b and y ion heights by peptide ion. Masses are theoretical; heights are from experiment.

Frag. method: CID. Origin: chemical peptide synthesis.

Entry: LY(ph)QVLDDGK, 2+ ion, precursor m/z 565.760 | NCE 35
[
204.1343 = 40 <y(2)>,
319.1612 = 30 <y(3)>,
357.1210 = 74 <b(2)>,
434.1881 = 91 <y(4)>,
485.1796 = 83 <b(3)>,
509.2181 = 3 <y(8)++>,
547.2722 = 100 <y(5)>,
584.2480 = 57 <b(4)>,
646.3406 = 54 <y(6)>,
697.3320 = 37 <b(5)>,
774.3992 = 67 <y(7)>,
812.3590 = 22 <b(6)>,
927.3859 = 33 <b(7)>,
984.4074 = 7 <b(8)>,
1017.4289 = 21 <y(8)>
]

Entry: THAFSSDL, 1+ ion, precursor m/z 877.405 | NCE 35
[
310.1510 = 35 <b(3)>,
334.1609 = 4 <y(3)>,
421.1929 = 9 <y(4)>,
457.2194 = 34 <b(4)>,
544.2514 = 22 <b(5)>,
568.2613 = 9 <y(5)>,
631.2834 = 25 <b(6)>,
639.2985 = 31 <y(6)>,
746.3104 = 100 <b(7)>,
776.3574 = 7 <y(7)>
]

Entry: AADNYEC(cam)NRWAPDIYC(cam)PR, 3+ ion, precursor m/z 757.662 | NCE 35
[
272.1717 = 1 <y(2)>,
372.1514 = 1 <b(4)>,
432.2024 = 4 <y(3)>,
460.7184 = 48 <y(7)++>,
496.2369 = 4 <y(8)++>,
535.2147 = 4 <b(5)>,
547.7196 = 6 <b(9)++>,
589.2766 = 2 <y(9)++>,
595.2657 = 17 <y(4)>,
640.7593 = 18 <b(10)++>,
664.2573 = 3 <b(6)>,
667.3271 = 33 <y(10)++>,
676.2778 = 77 <b(11)++>,
708.3497 = 10 <y(5)>,
724.3486 = 7 <y(11)++>,
782.3177 = 1 <b(13)++>,
804.3640 = 14 <y(12)++>,
823.3767 = 8 <y(6)>,
824.2880 = 4 <b(7)>,
838.8597 = 5 <b(14)++>,
868.8853 = 25 <y(13)++>,
920.4294 = 100 <y(7)>,
950.4169 = 9 <y(14)++>,
991.4666 = 12 <y(8)>,
1000.4067 = 2 <b(16)++>,
1007.4384 = 10 <y(15)++>,
1048.9331 = 2 <b(17)++>,
1064.9518 = 11 <y(16)++>,
1094.4320 = 4 <b(9)>,
1177.5459 = 4 <y(9)>,
1280.5114 = 2 <b(10)>,
1351.5485 = 19 <b(11)>
]

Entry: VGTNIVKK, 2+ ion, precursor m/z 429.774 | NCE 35
[
147.1128 = 20 <y(1)>,
157.0972 = 9 <b(2)>,
244.1838 = 6 <y(4)++>,
258.1448 = 7 <b(3)>,
275.2078 = 18 <y(2)>,
301.2052 = 2 <y(5)++>,
351.7291 = 41 <y(6)++>,
356.7213 = 6 <b(7)++>,
372.1878 = 5 <b(4)>,
374.2762 = 19 <y(3)>,
380.2398 = 100 <y(7)++>,
485.2718 = 16 <b(5)>,
487.3603 = 12 <y(4)>,
584.3402 = 35 <b(6)>,
601.4032 = 23 <y(5)>,
702.4509 = 31 <y(6)>,
712.4352 = 16 <b(7)>,
759.4723 = 41 <y(7)>
]

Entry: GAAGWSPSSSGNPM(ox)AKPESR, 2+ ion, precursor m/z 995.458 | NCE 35
[
488.2463 = 100 <y(4)>,
530.2358 = 13 <b(6)>,
616.3413 = 33 <y(5)>,
687.3784 = 13 <y(6)>,
730.8436 = 33 <y(14)++>,
774.3596 = 33 <y(15)++>,
867.3992 = 40 <y(16)++>,
895.9100 = 13 <y(17)++>,
931.4666 = 100 <y(8)>,
945.4061 = 13 <b(11)>,
1045.5095 = 7 <y(9)>,
1059.4490 = 20 <b(12)>,
1102.5310 = 13 <y(10)>,
1189.5630 = 13 <y(11)>,
1276.5950 = 13 <y(12)>,
1374.5743 = 20 <b(15)>,
1460.6798 = 53 <y(14)>,
1502.6693 = 33 <b(16)>,
1547.7118 = 33 <y(15)>,
1728.7646 = 13 <b(18)>
]

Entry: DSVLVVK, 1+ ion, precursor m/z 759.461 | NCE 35
[
246.1812 = 8 <y(2)>,
302.1347 = 44 <b(3)>,
345.2496 = 21 <y(3)>,
415.2187 = 85 <b(4)>,
458.3337 = 15 <y(4)>,
514.2871 = 100 <b(5)>,
557.4021 = 7 <y(5)>,
613.3555 = 26 <b(6)>,
644.4341 = 52 <y(6)>
]

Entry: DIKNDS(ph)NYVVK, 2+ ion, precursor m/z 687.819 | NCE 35
[
229.1183 = 2 <b(2)>,
246.1812 = 6 <y(2)>,
293.6452 = 1 <b(5)++>,
345.2496 = 5 <y(3)>,
357.2133 = 6 <b(3)>,
377.1444 = 10 <b(6)++>,
395.1808 = 2 <y(6)++>,
452.6942 = 2 <y(7)++>,
471.2562 = 6 <b(4)>,
508.3130 = 14 <y(4)>,
509.7157 = 3 <y(8)++>,
515.6975 = 7 <b(8)++>,
565.2317 = 4 <b(9)++>,
573.7632 = 56 <y(9)++>,
586.2831 = 14 <b(5)>,
614.7659 = 2 <b(10)++>,
622.3559 = 27 <y(5)>,
630.3052 = 100 <y(10)++>,
789.3542 = 12 <y(6)>,
867.3244 = 1 <b(7)>,
904.3812 = 5 <y(7)>,
1018.4241 = 18 <y(8)>,
1030.3877 = 1 <b(8)>,
1129.4562 = 11 <b(9)>,
1146.5190 = 3 <y(9)>,
1228.5245 = 8 <b(10)>
]

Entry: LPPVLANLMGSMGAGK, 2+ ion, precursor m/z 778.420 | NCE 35
[
332.1928 = 3 <y(4)>,
407.2653 = 8 <b(4)>,
463.2333 = 3 <y(5)>,
520.3494 = 9 <b(5)>,
550.2654 = 6 <y(6)>,
591.3865 = 13 <b(6)>,
607.2868 = 18 <y(7)>,
673.3520 = 31 <y(14)++>,
705.4294 = 6 <b(7)>,
721.8784 = 100 <y(15)++>,
738.3273 = 20 <y(8)>,
818.5134 = 6 <b(8)>,
851.4114 = 9 <y(9)>,
949.5540 = 10 <b(9)>,
965.4543 = 18 <y(10)>,
1006.5754 = 5 <b(10)>,
1036.4915 = 26 <y(11)>,
1093.6074 = 2 <b(11)>,
1149.5754 = 15 <y(12)>,
1224.6479 = 3 <b(12)>,
1248.6439 = 3 <y(13)>,
1281.6694 = 3 <b(13)>,
1345.6967 = 47 <y(14)>,
1352.7065 = 4 <b(14)>,
1409.7279 = 3 <b(15)>
]

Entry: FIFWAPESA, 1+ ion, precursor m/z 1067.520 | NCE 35
[
403.1823 = 23 <y(4)>,
408.2282 = 3 <b(3)>,
474.2195 = 15 <y(5)>,
594.3075 = 4 <b(4)>,
660.2988 = 8 <y(6)>,
665.3446 = 100 <b(5)>,
762.3973 = 2 <b(6)>,
807.3672 = 6 <y(7)>,
891.4399 = 11 <b(7)>,
978.4720 = 31 <b(8)>
]

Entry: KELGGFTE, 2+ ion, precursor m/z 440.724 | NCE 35
[
148.0604 = 31 <y(1)>,
249.1081 = 38 <y(2)>,
258.1448 = 4 <b(2)>,
367.1976 = 13 <b(7)++>,
371.2289 = 27 <b(3)>,
396.1765 = 9 <y(3)>,
428.2504 = 5 <b(4)>,
485.2718 = 13 <b(5)>,
510.2195 = 24 <y(5)>,
623.3035 = 18 <y(6)>,
632.3402 = 53 <b(6)>,
733.3879 = 100 <b(7)>
]

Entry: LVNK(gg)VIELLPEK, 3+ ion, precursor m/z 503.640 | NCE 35
[
213.1598 = 15 <b(2)>,
243.6497 = 2 <y(4)++>,
276.1554 = 1 <y(2)>,
300.1918 = 3 <y(5)++>,
327.2027 = 7 <b(3)>,
334.7081 = 14 <b(5)++>,
364.7131 = 7 <y(6)++>,
373.2082 = 78 <y(3)>,
391.2502 = 40 <b(6)++>,
421.2551 = 49 <y(7)++>,
455.7715 = 52 <b(7)++>,
470.7893 = 2 <y(8)++>,
486.2922 = 57 <y(4)>,
512.3135 = 16 <b(8)++>,
568.8555 = 33 <b(9)++>,
569.3406 = 37 <b(4)>,
591.8583 = 3 <y(9)++>,
599.3763 = 55 <y(5)>,
617.3819 = 1 <b(10)++>,
648.8797 = 55 <y(10)++>,
668.4090 = 60 <b(5)>,
681.9032 = 4 <b(11)++>,
698.4139 = 9 <y(11)++>,
728.4189 = 100 <y(6)>,
781.4930 = 17 <b(6)>,
841.5029 = 20 <y(7)>,
910.5356 = 9 <b(7)>,
940.5714 = 1 <y(8)>,
1023.6197 = 6 <b(8)>,
1136.7037 = 2 <b(9)>
]

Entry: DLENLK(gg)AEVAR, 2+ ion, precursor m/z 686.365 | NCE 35
[
229.1183 = 8 <b(2)>,
246.1561 = 10 <y(2)>,
345.2245 = 23 <y(3)>,
358.1609 = 6 <b(3)>,
394.2247 = 2 <y(6)++>,
450.7667 = 7 <y(7)++>,
472.2038 = 12 <b(4)>,
474.2671 = 37 <y(4)>,
507.7882 = 22 <y(8)++>,
545.3042 = 100 <y(5)>,
563.7906 = 28 <b(9)++>,
572.3094 = 32 <y(9)++>,
585.2878 = 35 <b(5)>,
599.3091 = 2 <b(10)++>,
787.4421 = 93 <y(6)>,
827.4258 = 19 <b(6)>,
898.4629 = 11 <b(7)>,
900.5261 = 26 <y(7)>,
1014.5691 = 36 <y(8)>,
1027.5055 = 10 <b(8)>,
1126.5739 = 15 <b(9)>,
1143.6117 = 8 <y(9)>,
1197.6110 = 8 <b(10)>
]

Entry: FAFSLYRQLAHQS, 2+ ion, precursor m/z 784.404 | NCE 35
[
234.1084 = 2 <y(2)>,
371.1674 = 8 <y(3)>,
442.2045 = 5 <y(4)>,
566.2973 = 3 <b(5)>,
601.8174 = 3 <y(10)++>,
667.8538 = 40 <b(11)++>,
675.3517 = 9 <y(11)++>,
683.3471 = 1 <y(6)>,
710.8702 = 3 <y(12)++>,
731.8831 = 100 <b(12)++>,
839.4482 = 5 <y(7)>,
885.4617 = 4 <b(7)>,
1002.5115 = 9 <y(8)>,
1013.5203 = 5 <b(8)>,
1115.5956 = 2 <y(9)>,
1126.6044 = 20 <b(9)>,
1197.6415 = 47 <b(10)>,
1202.6277 = 4 <y(10)>,
1334.7004 = 16 <b(11)>
]

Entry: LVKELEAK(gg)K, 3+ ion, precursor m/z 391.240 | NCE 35
[
147.1128 = 1 <y(1)>,
171.1310 = 2 <b(3)++>,
213.1598 = 13 <b(2)>,
230.6475 = 4 <y(3)++>,
292.1943 = 3 <b(5)++>,
295.1689 = 1 <y(4)++>,
341.2547 = 1 <b(3)>,
351.7109 = 3 <y(5)++>,
356.7156 = 13 <b(6)++>,
460.2878 = 23 <y(3)>,
470.2973 = 3 <b(4)>,
480.2797 = 100 <y(7)++>,
513.3031 = 2 <b(8)++>,
529.8138 = 89 <y(8)++>,
583.3813 = 3 <b(5)>,
589.3304 = 4 <y(4)>,
712.4240 = 8 <b(6)>
]